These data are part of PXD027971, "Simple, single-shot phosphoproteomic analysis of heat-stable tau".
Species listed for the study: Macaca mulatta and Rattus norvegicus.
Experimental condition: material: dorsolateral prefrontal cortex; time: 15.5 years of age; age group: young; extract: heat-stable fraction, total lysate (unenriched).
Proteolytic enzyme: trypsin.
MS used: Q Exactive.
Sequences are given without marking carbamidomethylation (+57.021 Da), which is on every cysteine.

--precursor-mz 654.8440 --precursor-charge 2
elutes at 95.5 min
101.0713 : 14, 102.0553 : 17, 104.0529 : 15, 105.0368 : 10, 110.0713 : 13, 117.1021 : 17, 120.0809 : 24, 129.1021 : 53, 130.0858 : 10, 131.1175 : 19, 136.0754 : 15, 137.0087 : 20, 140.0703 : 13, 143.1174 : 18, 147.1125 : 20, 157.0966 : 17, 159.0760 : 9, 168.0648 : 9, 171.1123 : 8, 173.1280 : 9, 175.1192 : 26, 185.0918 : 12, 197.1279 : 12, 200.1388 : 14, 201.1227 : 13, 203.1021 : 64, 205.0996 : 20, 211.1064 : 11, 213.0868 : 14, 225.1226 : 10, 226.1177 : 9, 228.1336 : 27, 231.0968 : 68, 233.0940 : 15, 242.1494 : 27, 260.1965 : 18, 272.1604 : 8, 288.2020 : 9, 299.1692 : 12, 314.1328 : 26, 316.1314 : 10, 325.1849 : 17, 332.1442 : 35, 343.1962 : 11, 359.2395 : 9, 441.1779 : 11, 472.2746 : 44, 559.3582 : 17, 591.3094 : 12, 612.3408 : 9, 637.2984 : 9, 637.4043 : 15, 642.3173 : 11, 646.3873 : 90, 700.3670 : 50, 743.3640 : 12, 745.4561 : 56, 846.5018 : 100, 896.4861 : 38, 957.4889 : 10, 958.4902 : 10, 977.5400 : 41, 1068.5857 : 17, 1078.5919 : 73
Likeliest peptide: TETMTVSSLAIR (prob. 0.99)
Modifications: none; Molecular formula: C54H97N15O20S; Precursor error: -1.6 ppm; Matched intensity: 50%; Bond coverage: 9 of 11; Observed mass: 1307.673 Da
Peak assignments: {"Imm-E": 102.0553, "Imm-M": 104.0529, "int(TV-CO)": 173.1280, "y1": 175.1192, "int(TV)": 201.1227, "a2": 203.1021, "int(TM-CO)": 205.0996, "b2-H2O": 213.0868, "b2": 231.0968, "int(TM)": 233.0940, "int(SLA)": 272.1604, "y2": 288.2020, "b3-H2O": 314.1328, "b3": 332.1442, "y3": 359.2395, "y5": 559.3582, "y6": 646.3873, "y7": 745.4561, "y8": 846.5018, "y9": 977.5400, "y10": 1078.5919}
Further peaks fit a co-eluting peptide: LQTAPVPMPDLK [z=2] - y1 147.1125, b2 242.1494, y2 260.1965, b3 343.1962, y4 472.2746, y6 700.3670, y8 896.4861